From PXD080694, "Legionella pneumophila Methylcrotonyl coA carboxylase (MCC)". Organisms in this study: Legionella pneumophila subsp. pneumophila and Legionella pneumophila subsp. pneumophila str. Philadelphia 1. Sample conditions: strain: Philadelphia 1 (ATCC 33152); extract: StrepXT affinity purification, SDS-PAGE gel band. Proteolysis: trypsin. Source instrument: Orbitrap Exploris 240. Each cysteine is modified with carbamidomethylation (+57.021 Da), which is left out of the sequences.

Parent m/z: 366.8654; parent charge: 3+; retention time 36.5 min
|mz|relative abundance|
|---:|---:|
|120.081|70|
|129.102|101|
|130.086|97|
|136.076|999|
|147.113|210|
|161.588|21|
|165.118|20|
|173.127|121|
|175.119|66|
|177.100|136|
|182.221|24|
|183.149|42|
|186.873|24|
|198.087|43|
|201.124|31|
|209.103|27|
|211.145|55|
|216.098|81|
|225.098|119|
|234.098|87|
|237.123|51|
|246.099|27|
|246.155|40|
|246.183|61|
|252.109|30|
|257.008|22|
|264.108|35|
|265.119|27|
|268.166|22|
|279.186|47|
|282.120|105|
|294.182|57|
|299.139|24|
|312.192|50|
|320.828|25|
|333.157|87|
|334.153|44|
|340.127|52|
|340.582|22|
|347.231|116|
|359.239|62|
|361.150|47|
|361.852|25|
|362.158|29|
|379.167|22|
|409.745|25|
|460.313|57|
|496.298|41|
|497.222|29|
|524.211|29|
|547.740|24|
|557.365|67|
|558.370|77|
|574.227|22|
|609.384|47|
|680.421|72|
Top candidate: GGTYYPLTVK
Probability: 0.99
Not ruled out: n/a
Mass error: -1.2 ppm
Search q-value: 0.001
Protein match: Propionyl CoA carboxylase beta subunit (lpg1827, Q5ZUH1)
Protein positions: 114-123
Organism: Legionella pneumophila
Measured neutral mass: 1097.574 Da
Fragment assignments: [(147.11, "y1"), (246.18, "y2"), (347.23, "y3"), (460.31, "y4"), (557.37, "y5"), (279.19, "y5²⁺"), (216.10, "b3"), (379.17, "b4"), (129.10, "y1-H2O"), (130.09, "y1-NH3"), (198.09, "b3-H2O"), (361.15, "b4-H2O"), (524.21, "b5-H2O"), (173.13, "internal TV-CO"), (183.15, "internal PL-CO"), (201.12, "internal TV"), (211.15, "internal PL"), (237.12, "internal TY-CO"), (265.12, "internal TY"), (294.18, "internal PLT-H2O"), (312.19, "internal PLT"), (136.08, "imm. Y")]